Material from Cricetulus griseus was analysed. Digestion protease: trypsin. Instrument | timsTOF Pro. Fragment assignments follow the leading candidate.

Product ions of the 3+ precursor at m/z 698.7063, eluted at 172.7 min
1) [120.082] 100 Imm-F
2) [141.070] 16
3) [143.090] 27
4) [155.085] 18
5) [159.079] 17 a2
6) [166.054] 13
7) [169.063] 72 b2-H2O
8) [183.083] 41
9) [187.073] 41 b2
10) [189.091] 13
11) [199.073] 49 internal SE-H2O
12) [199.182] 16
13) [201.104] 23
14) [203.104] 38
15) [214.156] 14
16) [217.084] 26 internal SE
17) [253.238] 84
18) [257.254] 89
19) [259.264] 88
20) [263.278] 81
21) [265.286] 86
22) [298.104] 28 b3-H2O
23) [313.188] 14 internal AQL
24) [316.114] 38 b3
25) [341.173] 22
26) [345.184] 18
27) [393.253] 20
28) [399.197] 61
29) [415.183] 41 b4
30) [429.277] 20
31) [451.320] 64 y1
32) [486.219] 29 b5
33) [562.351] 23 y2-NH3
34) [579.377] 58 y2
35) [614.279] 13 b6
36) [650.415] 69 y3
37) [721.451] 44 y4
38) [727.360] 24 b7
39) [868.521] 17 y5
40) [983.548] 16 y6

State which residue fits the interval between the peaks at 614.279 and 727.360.
Here the gap is 113.081, a match for leucine or isoleucine (L/I) with its residue mass of 113.084.

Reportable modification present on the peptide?
Yes, the following: acetylation on the N-terminus and a TMTpro tag on K17.

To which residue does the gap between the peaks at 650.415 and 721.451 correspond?
gap=71.036; residue=alanine (A); residue mass=71.037

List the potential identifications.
{"[Acetyl]-GSEVAQLLEAADFAAQK[TMTpro]": "99%"}

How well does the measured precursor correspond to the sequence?
Compared with the calculated m/z (698.7061), the error amounts to +0.3 ppm.

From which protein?
Guanosine-3',5'-bis(diphosphate) 3'-pyrophosphohydrolase MESH1 (Hddc3, G3IG19), residues 2 to 18.

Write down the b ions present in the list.
b2, b3, b4, b5, b6 and b7.